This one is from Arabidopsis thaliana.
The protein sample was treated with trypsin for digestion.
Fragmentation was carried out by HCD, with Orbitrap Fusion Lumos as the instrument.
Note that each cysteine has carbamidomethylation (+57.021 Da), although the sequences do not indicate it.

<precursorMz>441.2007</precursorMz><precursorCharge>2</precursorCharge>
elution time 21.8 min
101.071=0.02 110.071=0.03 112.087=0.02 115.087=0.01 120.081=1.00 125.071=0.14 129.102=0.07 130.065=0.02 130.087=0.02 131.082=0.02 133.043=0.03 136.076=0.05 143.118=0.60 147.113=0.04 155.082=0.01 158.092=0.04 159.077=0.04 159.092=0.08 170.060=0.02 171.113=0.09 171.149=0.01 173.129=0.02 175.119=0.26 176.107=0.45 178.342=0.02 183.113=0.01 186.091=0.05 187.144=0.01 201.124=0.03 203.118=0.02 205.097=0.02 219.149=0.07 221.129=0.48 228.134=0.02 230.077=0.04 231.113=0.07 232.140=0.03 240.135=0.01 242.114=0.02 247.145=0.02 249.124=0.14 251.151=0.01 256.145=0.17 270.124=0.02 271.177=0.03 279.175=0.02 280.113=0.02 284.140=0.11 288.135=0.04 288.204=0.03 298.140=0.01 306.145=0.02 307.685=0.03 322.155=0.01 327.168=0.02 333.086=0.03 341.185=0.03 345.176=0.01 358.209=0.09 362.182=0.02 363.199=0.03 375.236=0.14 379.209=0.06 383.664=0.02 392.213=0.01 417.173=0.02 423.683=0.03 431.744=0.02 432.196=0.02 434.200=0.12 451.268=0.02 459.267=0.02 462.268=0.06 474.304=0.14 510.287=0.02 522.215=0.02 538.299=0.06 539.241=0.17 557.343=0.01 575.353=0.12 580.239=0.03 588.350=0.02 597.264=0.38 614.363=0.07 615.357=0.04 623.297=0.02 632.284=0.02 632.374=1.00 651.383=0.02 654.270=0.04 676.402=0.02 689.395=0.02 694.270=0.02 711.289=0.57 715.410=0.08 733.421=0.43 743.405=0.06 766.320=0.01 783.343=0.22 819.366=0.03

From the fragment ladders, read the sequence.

With a charge of 2+, the precursor at m/z 441.2007 amounts to 880.387 Da as a neutral molecule.

Start at 19.018 (water plus a proton) and follow the y series from the C-terminus:
y1 175.119: +156.101 = R
y2 232.140: +57.021 = G
y3 379.209: +147.069 = F
y4 539.241: +160.032 = C(+57.02)
y5 654.270: +115.029 = D
y6 711.289: +57.019 = G
Delta (MH+ - last y): 170.11 = possibly A + V, or G + L/I

b series from the N-terminal end, starting value H+ (1.007):
b2 171.113: +170.106 = possibly A + V, or G + L/I
b3 228.134: +57.021 = G

So far the sequence reads [gap 170.106]GDCFGR, with masses in place of the unread parts.

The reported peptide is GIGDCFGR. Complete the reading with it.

170.106 Da is GI, whose residues add up to 170.106.
Whole peptide: calculated 880.386 Da, measured 880.387.

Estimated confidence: 99%
Interpreted peaks:
ion	m/z
imm(F)	120.081
a2	143.118
y6	711.289
y1	175.119
y4	539.241
b2	171.113
y3	379.209
y5	654.270
y1-NH3	158.092
y2	232.140
int GDC	333.086
imm(C(cam))	133.043
imm(R-NH3)	112.087
parent-H2O++	432.196
y4++	270.124
b3	228.134
y4-NH3	522.215
y3-NH3	362.182